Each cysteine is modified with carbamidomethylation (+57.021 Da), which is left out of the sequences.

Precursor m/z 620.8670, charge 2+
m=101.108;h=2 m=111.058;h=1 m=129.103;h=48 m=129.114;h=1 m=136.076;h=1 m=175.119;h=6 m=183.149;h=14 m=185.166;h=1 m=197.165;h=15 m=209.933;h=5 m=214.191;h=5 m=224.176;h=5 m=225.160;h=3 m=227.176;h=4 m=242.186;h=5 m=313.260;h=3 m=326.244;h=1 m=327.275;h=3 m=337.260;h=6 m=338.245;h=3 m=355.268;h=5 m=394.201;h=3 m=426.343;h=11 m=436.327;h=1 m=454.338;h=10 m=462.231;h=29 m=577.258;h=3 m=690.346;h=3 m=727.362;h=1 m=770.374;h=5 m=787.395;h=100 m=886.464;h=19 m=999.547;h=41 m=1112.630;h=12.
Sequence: KILVPIDGTER [confident]
Modifications: none
Formula: C55H97N15O17
Theoretical neutral mass: 1239.7187 Da
Error: +0.6 ppm
Matched intensity: 76%
Source protein: Universal stress protein A (UspA) (CD630_08120, Q18A09)
Location: 5-15
Measured neutral mass: 1239.719 Da
Stretches of unproven order: G8-E10
Annotation: 101.108 (a1) | 129.114 (imm. R) | 175.119 (y1) | 214.191 (a2) | 224.176 (b2-H2O) | 225.160 (b2-NH3) | 227.176 (int. IL) | 242.186 (b2) | 326.244 (int. ILV) | 327.275 (a3) | 337.260 (b3-H2O) | 338.245 (b3-NH3) | 355.268 (b3) | 394.201 (y7^2) | 426.343 (a4) | 436.327 (b4-H2O) | 454.338 (b4) | 462.231 (y4) | 577.258 (y5) | 690.346 (y6) | 770.374 (y7-NH3) | 787.395 (y7) | 886.464 (y8) | 999.547 (y9) | 1112.630 (y10)

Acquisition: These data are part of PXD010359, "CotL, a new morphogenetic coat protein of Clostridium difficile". The sample was prepared from Clostridioides difficile 630. The sample: strain: 630; material: spores; extract: total spore proteins, urea 8 M. The protein sample was treated with trypsin for digestion. Note that the data were acquired on Q Exactive HF with HCD fragmentation.